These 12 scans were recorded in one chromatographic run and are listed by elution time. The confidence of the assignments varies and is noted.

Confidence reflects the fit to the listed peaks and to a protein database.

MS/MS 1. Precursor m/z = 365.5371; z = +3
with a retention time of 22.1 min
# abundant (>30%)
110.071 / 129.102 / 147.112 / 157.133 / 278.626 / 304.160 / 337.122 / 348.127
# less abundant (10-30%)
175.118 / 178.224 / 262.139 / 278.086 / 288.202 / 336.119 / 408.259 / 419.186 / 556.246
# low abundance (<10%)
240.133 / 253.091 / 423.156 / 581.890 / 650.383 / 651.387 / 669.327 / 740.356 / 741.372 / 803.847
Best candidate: QLLALHDER (confidence 0.99)
Mods: none; Mass error: +1.3 ppm; Share of listed intensity explained: 36%; Bonds covered: 5 of 8; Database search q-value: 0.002; Residues whose order the peaks leave open: Q1-A4
Ions assigned:
ion	m/z
immonium H	110.07
y1	175.12
y4^2+	278.63
y2	304.16
b4-H2O	408.26
y3	419.19
y4	556.25
y5	669.33

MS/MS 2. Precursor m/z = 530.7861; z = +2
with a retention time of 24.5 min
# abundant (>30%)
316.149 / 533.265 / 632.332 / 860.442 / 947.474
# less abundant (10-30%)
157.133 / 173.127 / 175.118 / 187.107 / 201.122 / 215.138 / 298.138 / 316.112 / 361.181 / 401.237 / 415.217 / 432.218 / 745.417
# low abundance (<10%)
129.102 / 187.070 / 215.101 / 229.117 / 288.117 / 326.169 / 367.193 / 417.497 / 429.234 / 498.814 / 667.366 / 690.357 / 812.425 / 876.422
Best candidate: ISDLVTAGER (confidence 0.99)
Mods: none; Mass error: +1.5 ppm; Share of listed intensity explained: 79%; Bonds covered: 8 of 9; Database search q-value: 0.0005; Residues whose order the peaks leave open: G8-E9
Ions assigned:
ion	m/z
a2	173.13
y1	175.12
int GE	187.07
b2	201.12
int DL	229.12
b3-H2O	298.14
b3	316.15
y3	361.18
a4	401.24
int SDLV	415.22
b4	429.23
y4	432.22
y5	533.27
y6	632.33
y7	745.42
y8	860.44
y9	947.47

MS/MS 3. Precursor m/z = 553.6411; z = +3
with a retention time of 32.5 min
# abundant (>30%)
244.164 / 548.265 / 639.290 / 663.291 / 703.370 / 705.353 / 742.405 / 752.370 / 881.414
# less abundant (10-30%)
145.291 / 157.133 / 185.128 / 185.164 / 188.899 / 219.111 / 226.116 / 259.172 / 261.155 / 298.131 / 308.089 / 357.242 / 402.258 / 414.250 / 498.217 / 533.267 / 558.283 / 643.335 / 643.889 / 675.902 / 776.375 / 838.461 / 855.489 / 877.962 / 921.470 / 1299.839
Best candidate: VLKGTENLVFNEAPK (confidence 0.90)
Mods: none; Mass error: -1.5 ppm; Share of listed intensity explained: 29%; Bonds covered: 5 of 14; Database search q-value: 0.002; Residues whose order the peaks leave open: V1-N7, N11-A13, P14-K15
Ions assigned:
ion	m/z
a2	185.16
y2	244.16
y5	558.28
y6	705.35
b7	742.41
b8-NH3	838.46
b8	855.49

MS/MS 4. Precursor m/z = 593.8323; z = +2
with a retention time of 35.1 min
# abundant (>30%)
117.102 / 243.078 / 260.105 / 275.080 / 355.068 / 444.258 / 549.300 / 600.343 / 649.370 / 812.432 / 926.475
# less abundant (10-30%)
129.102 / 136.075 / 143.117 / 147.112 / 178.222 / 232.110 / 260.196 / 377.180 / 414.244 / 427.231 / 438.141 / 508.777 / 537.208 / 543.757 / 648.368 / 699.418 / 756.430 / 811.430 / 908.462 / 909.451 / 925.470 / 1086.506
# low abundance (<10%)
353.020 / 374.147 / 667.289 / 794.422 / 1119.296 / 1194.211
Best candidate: LGPYGVSVPAAR (confidence 0.90)
Mods: none; Mass error: -0.5 ppm; Share of listed intensity explained: 13%; Bonds covered: 5 of 11; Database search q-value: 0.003; Residues whose order the peaks leave open: L1-G2, P3-Y4, S7-V8, P9-R12
Ions assigned:
ion	m/z
immonium Y	136.08
a2	143.12
y4	414.24
y10^2+	508.78
y6	600.34
y7	699.42
y8	756.43

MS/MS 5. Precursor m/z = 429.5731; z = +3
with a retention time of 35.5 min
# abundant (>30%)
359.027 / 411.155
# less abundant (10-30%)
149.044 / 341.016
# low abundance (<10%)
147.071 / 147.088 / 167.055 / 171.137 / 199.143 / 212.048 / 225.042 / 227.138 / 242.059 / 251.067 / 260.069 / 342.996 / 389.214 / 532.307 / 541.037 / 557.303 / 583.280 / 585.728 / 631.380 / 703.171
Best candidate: RSLAEVLEVDR (confidence 0.60) / anything else (confidence 0.40)
Ions assigned:
ion	m/z
y3	389.21
b5	557.30

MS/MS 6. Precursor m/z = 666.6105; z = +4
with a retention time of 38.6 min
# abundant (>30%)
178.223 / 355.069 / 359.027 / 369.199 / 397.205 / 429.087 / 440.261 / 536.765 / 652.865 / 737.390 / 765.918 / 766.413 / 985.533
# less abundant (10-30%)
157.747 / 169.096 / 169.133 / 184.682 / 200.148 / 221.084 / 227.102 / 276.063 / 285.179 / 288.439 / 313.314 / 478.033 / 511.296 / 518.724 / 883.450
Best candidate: DAPKRPIADVQLPEPAVEPEAPPAR (confidence 0.60) / anything else (confidence 0.40)
Ions assigned:
ion	m/z
y7^2+	369.20
int PIAD	397.21
y4	440.26
y5	511.30
b12^2+	652.87
y7	737.39
b14^2+	765.92
b14^2+ isotope	766.41

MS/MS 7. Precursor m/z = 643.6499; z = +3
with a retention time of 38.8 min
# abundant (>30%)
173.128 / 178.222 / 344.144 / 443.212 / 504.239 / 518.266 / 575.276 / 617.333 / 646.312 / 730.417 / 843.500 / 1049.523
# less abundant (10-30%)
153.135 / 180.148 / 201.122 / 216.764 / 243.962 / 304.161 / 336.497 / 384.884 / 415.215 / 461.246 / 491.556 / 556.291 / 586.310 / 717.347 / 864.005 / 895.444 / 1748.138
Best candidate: SLLSEHLDPGYAAAAEER (confidence 0.90)
Mods: none; Mass error: +0.2 ppm; Share of listed intensity explained: 34%; Bonds covered: 8 of 17; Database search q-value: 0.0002; Residues whose order the peaks leave open: S1-L2, L3-D8, P9-G10, A15-E16, E17-R18
Ions assigned:
ion	m/z
a2	173.13
b2	201.12
y2	304.16
y4	504.24
y5	575.28
y6	646.31
y7	717.35
b8	895.44
b10	1049.52
Probably mixed in: IDDVILVGGQTR (2+, m/z 643.36): b3 344.14, b4 443.21, y4 461.25, y5 518.27, b5 556.29, y6 617.33, y7 730.42, y8 843.50

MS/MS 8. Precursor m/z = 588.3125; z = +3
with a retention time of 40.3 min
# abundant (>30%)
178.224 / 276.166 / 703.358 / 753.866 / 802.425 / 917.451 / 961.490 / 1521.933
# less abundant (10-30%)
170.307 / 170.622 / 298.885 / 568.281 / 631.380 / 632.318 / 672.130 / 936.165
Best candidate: KFLLENTDVANEIEK (confidence 0.90)
Mods: none; Mass error: +0.4 ppm; Share of listed intensity explained: 55%; Bonds covered: 6 of 14; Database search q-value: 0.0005; Residues whose order the peaks leave open: K1-F2, L3-E5, N6-T7, N11-K15
Ions assigned:
ion	m/z
b2	276.17
b5	631.38
y5	632.32
y6	703.36
y7	802.43
y8	917.45
b8	961.49

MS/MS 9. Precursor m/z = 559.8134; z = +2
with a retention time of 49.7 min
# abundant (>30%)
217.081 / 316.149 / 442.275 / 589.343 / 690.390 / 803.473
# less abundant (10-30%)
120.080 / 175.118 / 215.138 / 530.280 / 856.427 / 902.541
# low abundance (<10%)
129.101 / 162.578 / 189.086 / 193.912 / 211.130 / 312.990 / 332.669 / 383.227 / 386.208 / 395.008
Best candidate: TDVLTFGPLR (confidence 0.99)
Mods: none; Mass error: -0.8 ppm; Share of listed intensity explained: 84%; Bonds covered: 6 of 9; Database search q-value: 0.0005; Residues whose order the peaks leave open: T1-D2, G7-L9
Ions assigned:
ion	m/z
immonium F	120.08
y1	175.12
a2	189.09
int LT	215.14
b2	217.08
b3	316.15
y4	442.28
b5	530.28
y5	589.34
y6	690.39
y7	803.47
y8	902.54

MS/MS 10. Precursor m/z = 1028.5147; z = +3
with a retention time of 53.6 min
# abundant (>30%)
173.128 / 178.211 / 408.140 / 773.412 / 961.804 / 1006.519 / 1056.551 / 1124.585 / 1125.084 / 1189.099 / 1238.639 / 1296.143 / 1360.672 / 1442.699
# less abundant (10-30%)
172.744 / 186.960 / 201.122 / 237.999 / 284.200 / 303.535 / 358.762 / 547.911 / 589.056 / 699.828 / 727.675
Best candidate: SIYEDVEHVALVRGEISGPGSDGDDVLVR (confidence 0.90)
Mods: none; Mass error: +0.5 ppm; Share of listed intensity explained: 59%; Bonds covered: 8 of 28; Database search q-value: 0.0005; Residues whose order the peaks leave open: S1-I2, H8-V9, A10-D22, G23-R29
Ions assigned:
ion	m/z
a2	173.13
b2	201.12
int YED	408.14
y7	773.41
y27^3+	961.80
y20^2+	1006.52
y22^2+	1124.59
y22^2+ isotope	1125.08
y23^2+	1189.10
y24^2+	1238.64
y25^2+	1296.14
y26^2+	1360.67

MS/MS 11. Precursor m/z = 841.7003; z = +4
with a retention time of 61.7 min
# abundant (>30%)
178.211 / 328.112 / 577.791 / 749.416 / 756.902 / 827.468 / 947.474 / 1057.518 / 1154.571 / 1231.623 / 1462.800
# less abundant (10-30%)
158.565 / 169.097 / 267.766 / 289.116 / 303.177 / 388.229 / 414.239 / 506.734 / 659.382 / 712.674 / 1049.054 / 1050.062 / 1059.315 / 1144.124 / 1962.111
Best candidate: TKAFTTVPPELADQLKDLQIPDDPASAIAAAR (confidence 0.60) / anything else (confidence 0.40)
Ions assigned:
ion	m/z
int PDD	328.11
y4	388.23
y9^2+	414.24
y12^2+	577.79
y7	659.38
b7	749.42
y9	827.47
b19^2+	1049.05
y11	1057.52
y12	1154.57

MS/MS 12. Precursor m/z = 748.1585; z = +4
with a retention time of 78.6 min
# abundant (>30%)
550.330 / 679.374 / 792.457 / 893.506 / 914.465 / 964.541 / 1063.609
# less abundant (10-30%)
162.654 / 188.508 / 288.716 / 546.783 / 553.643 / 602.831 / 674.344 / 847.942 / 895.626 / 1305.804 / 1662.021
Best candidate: LGLNAGKPITSSTLTEEDVVATIEYLVR (confidence 0.90)
Mods: none; Mass error: +1.0 ppm; Share of listed intensity explained: 66%; Bonds covered: 7 of 27; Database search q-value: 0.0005; Residues whose order the peaks leave open: L1-D18, Y25-R28
Ions assigned:
ion	m/z
y4	550.33
y5	679.37
y6	792.46
b17-H2O^2+	847.94
y7	893.51
b18^2+	914.47
y8	964.54
y9	1063.61

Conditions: Derived from Mycolicibacterium smegmatis. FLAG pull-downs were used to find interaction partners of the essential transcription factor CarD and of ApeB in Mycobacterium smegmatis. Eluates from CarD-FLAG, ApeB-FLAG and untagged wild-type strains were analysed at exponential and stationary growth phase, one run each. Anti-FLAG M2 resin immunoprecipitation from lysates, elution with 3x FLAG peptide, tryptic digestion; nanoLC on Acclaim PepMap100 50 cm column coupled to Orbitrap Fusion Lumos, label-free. Protease: trypsin. Data were collected with HCD fragmentation on Orbitrap Fusion Lumos.